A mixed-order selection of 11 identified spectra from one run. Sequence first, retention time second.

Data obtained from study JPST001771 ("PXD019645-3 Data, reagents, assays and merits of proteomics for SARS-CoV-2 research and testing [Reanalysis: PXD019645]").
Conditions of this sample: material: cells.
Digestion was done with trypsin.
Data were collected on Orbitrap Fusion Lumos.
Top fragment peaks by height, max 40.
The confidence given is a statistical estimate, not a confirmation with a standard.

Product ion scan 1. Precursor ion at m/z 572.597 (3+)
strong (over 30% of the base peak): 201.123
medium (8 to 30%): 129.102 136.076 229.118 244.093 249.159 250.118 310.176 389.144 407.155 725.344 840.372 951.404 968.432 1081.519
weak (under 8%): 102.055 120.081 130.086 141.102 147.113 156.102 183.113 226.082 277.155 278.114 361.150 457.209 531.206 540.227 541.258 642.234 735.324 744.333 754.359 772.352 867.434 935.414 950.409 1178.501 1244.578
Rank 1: DIENYIQDGKDDYK
Est. probability: 0.99
Identified fragments:
mz,ion
102.055,imm(E)
129.102,y1-18
130.086,y1-17
136.076,imm(Y)
147.113,y1
201.123,a2
226.082,internal EN-18
229.118,b2
244.093,internal EN
249.159,internal YI-28
250.118,internal NY-28
277.155,internal YI
278.114,internal NY
310.176,y2
389.144,internal ENY-18
407.155,internal ENY
540.227,y4
541.258,y9(2+)
725.344,y6
735.324,y12-18(2+)
744.333,y12(2+)
840.372,y7
950.409,y8-18
951.404,y8-17
968.432,y8
1081.519,y9
1244.578,y10
RT (min): 8.8

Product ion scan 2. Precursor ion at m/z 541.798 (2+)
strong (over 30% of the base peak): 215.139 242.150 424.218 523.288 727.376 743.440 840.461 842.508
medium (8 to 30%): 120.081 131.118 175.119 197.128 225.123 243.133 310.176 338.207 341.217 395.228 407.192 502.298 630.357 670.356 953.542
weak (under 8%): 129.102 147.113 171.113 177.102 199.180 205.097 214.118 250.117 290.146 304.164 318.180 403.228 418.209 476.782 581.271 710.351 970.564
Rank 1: ELLGFVNYK
Est. probability: 0.99
Identified fragments:
mz,ion
120.081,imm(F)
129.102,y1-18
147.113,y1
171.113,internal LG
177.102,internal GF-28
205.097,internal GF
214.118,internal VN
215.139,a2
225.123,b2-18
243.133,b2
304.164,internal GFV
310.176,y2
318.180,internal LGF
338.207,b3-18
395.228,b4-18
407.192,y3-17
418.209,internal GFVN
424.218,y3
523.288,y4
670.356,y5
710.351,y6-17
727.376,y6
840.461,y7
953.542,y8
RT (min): 11.9

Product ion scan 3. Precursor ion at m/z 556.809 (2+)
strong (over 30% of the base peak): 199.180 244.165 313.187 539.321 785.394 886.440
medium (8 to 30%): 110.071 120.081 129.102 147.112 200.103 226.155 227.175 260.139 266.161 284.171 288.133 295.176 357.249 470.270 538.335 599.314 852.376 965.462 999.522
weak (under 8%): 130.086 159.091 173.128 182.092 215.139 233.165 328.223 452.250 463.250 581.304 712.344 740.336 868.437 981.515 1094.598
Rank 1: LLTWESVHK
Est. probability: 0.99
Identified fragments:
mz,ion
110.071,imm(H)
129.102,y1-18
130.086,y1-17
147.112,y1
159.091,imm(W)
199.180,a2
215.139,internal LT
227.175,b2
260.139,internal TW-28
266.161,y2-18
284.171,y2
288.133,internal TW
328.223,b3
470.270,y4
581.304,y5-18
599.314,y5
785.394,y6
868.437,y7-18
886.440,y7
981.515,y8-18
999.522,y8
RT (min): 7.5

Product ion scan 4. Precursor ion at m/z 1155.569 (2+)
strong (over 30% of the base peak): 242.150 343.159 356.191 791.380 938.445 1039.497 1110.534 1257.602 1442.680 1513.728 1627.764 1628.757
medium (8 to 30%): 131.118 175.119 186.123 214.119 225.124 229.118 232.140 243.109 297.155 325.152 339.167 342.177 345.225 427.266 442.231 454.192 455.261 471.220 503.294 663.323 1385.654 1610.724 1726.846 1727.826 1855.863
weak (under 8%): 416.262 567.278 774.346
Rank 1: IQNVEVNAGQFATFQC[Carbamidomethyl]SAIGR
Est. probability: 0.99
Identified fragments:
mz,ion
175.119,y1
186.123,internal NV-28
214.119,internal NV
225.124,b2-17
229.118,internal VE
232.140,y2
242.150,b2
243.109,internal QN
325.152,internal NVE-18
339.167,b3-17
342.177,internal QNV
343.159,internal NVE
345.225,y3
356.191,b3
416.262,y4
427.266,a4
442.231,internal NVEV
455.261,b4
471.220,internal QNVE
503.294,y5
567.278,b5-17
663.323,y6
791.380,y7
938.445,y8
1039.497,y9
1110.534,y10
1257.602,y11
1385.654,y12
1442.680,y13
1513.728,y14
1610.724,y15-17
1627.764,y15
1628.757,y15 iso1
1726.846,y16
1855.863,y17
RT (min): 12.5

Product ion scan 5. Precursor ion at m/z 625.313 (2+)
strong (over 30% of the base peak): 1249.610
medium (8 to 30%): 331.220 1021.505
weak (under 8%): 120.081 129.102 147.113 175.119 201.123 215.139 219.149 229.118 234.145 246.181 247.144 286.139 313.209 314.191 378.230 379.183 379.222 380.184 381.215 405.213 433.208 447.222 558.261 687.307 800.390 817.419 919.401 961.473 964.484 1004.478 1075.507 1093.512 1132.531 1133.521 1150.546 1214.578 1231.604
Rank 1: VEGFLEEDRR
Est. probability: 0.99
Identified fragments:
mz,ion
120.081,imm(F)
175.119,y1
201.123,a2
229.118,b2
286.139,b3
313.209,y2-18
314.191,y2-17
331.220,y2
405.213,a4
433.208,b4
447.222,internal EGFL
558.261,y4-17
687.307,y5-17
800.390,y6-17
817.419,y6
919.401,b8
964.484,y7
1004.478,y8-17
1021.505,y8
1075.507,b9
1132.531,y9-18
1133.521,y9-17
1150.546,y9
1249.610,prec
RT (min): 6.3

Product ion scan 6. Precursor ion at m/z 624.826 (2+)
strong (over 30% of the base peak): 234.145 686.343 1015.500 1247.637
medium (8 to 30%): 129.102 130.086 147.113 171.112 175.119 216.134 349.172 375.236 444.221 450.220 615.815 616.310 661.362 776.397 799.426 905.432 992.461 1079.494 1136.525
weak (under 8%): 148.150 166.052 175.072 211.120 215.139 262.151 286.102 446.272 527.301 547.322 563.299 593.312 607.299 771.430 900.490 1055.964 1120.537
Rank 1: ARTDLEITDSK
Est. probability: 0.99
Identified fragments:
mz,ion
129.102,y1-18
130.086,y1-17
147.113,y1
211.120,b2-17
215.139,internal IT
216.134,y2-18
234.145,y2
349.172,y3
444.221,b4
450.220,y4
563.299,y5
615.815,prec-18(2+)
616.310,prec-17(2+)
686.343,b6
799.426,b7
900.490,b8
1015.500,b9
RT (min): 5.1

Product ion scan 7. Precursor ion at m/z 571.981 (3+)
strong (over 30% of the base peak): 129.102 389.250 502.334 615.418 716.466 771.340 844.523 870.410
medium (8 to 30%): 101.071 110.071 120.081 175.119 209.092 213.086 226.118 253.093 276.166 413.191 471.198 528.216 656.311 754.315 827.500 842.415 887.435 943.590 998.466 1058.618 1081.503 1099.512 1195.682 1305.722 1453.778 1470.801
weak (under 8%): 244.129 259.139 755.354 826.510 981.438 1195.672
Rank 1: DKFQHDVQTLLLTR
Est. probability: 0.98
Identified fragments:
mz,ion
101.071,imm(Q)
110.071,imm(H)
120.081,imm(F)
175.119,y1
226.118,b2-18
244.129,b2
253.093,internal HD
259.139,y2-17
276.166,y2
389.250,y3
413.191,internal FQH
502.334,y4
528.216,internal FQHD
615.418,y5
656.311,b5
716.466,y6
754.315,b6-17
771.340,b6
826.510,y7-18
827.500,y7-17
842.415,a7
844.523,y7
870.410,b7
943.590,y8
981.438,b8-17
998.466,b8
1058.618,y9
1081.503,b9-18
1099.512,b9
1195.682,y10
1305.722,y11-18
1453.778,y12-17
1470.801,y12
RT (min): 10.5

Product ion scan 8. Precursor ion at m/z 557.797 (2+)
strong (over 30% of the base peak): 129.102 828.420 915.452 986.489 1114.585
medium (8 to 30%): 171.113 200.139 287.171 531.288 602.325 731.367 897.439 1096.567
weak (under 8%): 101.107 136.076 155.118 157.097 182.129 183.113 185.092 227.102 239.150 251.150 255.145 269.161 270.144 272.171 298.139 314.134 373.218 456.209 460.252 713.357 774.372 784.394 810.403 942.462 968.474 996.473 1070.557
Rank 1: KASPEAASTPR
Est. probability: 0.99
Identified fragments:
mz,ion
101.107,a1
157.097,internal SP-28
182.129,b2-18
183.113,b2-17
185.092,internal SP
200.139,b2
227.102,internal PE
255.145,y2-17
269.161,b3-18
270.144,b3-17
272.171,y2
287.171,b3
298.139,internal PEA
314.134,internal SPE
373.218,y3
456.209,internal PEAAS
460.252,y4
531.288,y5
602.325,y6
713.357,y7-18
731.367,y7
810.403,y8-18
828.420,y8
897.439,y9-18
915.452,y9
968.474,y10-18
986.489,y10
1114.585,prec
RT (min): 2.3

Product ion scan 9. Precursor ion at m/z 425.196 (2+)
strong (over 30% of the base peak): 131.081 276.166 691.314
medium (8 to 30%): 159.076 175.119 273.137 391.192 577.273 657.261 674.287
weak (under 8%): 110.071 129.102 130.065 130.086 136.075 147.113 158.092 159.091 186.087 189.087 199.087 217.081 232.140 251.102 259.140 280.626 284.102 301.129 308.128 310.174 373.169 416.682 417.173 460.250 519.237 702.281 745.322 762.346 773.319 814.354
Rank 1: SANWDTR
Est. probability: 0.99
Identified fragments:
mz,ion
131.081,a2
158.092,y1-17
159.076,b2
159.091,imm(W)
175.119,y1
186.087,internal AN
189.087,internal DT-28
217.081,internal DT
259.140,y2-17
276.166,y2
280.626,y4-17(2+)
301.129,internal NW
373.169,y6-17(2+)
391.192,y3
416.682,prec-17(2+)
577.273,y4
657.261,b6-18
674.287,y5-17
691.314,y5
745.322,y6-17
762.346,y6
RT (min): 4.0

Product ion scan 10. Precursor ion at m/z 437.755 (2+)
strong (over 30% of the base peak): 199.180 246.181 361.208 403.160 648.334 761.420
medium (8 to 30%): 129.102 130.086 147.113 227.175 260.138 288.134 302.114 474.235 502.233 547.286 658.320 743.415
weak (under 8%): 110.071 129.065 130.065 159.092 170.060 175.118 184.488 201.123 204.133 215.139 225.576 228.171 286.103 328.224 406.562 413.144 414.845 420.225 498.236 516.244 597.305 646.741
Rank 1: LLTWDVK
Est. probability: 0.99
Identified fragments:
mz,ion
129.102,y1-18
130.086,y1-17
147.113,y1
159.092,imm(W)
199.180,a2
215.139,internal LT
227.175,b2
228.171,y2-18
246.181,y2
260.138,internal TW-28
288.134,internal TW
302.114,internal WD
328.224,b3
361.208,y3
403.160,internal TWD
516.244,internal LTWD
547.286,y4
648.334,y5
743.415,y6-18
761.420,y6
RT (min): 10.3

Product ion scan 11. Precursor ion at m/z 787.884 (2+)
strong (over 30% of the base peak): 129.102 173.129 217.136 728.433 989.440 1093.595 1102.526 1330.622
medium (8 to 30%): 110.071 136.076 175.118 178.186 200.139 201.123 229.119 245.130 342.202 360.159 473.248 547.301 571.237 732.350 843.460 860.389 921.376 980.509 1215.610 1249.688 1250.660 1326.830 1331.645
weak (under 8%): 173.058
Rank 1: MIDLLEEYMVYR
Est. probability: 0.99
Identified fragments:
mz,ion
136.076,imm(Y)
175.118,y1
201.123,internal ID-28
217.136,a2
229.119,internal ID
245.130,b2
342.202,internal IDL
360.159,b3
473.248,b4
860.389,y6
989.440,y7
1102.526,y8
1215.610,y9
1330.622,y10
RT (min): 16.1